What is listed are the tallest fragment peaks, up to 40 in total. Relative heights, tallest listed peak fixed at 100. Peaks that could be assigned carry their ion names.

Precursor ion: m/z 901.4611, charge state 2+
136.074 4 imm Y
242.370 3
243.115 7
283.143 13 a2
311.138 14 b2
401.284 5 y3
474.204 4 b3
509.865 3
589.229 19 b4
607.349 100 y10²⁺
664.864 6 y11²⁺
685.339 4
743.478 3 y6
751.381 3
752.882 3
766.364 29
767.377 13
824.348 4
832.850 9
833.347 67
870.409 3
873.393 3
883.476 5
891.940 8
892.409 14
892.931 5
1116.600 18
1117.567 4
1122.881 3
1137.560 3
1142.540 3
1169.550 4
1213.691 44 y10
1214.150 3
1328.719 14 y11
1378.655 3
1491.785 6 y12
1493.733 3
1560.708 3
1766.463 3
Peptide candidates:
1) FYYDPPEFQTIIIR	probable
Modified residues: none
Monoisotopic mass: 1800.9087 Da
Precursor error: -0.6 ppm

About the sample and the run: Recorded for this sample: run type: standard. Ions fragmented via HCD. The peptides are synthetic standards.